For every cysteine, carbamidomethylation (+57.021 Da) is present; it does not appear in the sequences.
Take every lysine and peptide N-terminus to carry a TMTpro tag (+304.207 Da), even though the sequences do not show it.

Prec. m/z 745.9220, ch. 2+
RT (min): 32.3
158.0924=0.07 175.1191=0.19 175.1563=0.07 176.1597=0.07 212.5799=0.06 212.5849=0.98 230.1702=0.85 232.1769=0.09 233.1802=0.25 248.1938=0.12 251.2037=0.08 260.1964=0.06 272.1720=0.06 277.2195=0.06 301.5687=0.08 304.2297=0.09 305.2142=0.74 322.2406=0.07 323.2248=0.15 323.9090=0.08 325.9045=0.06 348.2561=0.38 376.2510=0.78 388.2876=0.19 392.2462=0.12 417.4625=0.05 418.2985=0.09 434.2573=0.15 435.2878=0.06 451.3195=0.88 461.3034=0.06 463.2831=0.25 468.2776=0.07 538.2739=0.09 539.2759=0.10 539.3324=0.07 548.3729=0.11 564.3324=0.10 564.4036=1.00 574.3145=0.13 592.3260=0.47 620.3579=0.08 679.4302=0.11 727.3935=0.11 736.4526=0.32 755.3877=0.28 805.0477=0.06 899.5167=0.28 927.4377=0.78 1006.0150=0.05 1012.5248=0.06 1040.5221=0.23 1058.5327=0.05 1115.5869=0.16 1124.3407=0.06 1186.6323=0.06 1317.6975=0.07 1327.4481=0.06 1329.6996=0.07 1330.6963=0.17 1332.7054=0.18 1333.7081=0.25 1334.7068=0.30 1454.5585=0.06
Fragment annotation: 564.40 [y2]; 451.32 [y1]; 927.44 [b6]; 376.25 [b1]; 305.21 [tag ion]; 592.33 [b3]; 348.26 [a1]; 736.45 [y4]; 899.52 [y5]; 755.39 [b4]; 463.28 [b2]; 1040.52 [b7]; 1115.59 [y7]; 574.31 [b3-H2O]; 727.39 [a4]; 679.43 [y3]; 564.33 [a3]; 1012.52 [a7]; 435.29 [a2]
Possible sequences: {"ASEYGDLK": "very high, 99%"}
Precursor error: +1.4 ppm
Bond coverage: 7 of 7
From protein: Serine/threonine-protein kinase PAK 5 (Pak5, D4A280)
Position in protein: 209-216
Species: Rattus norvegicus
Precursor neutral mass: 1489.829 Da
Residues whose order the peaks leave open: none

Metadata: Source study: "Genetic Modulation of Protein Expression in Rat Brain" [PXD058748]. The sample was taken from Rattus norvegicus. Experimental condition: material: whole brain. Digest: trypsin. Which instrument and fragmentation? Orbitrap Fusion and HCD.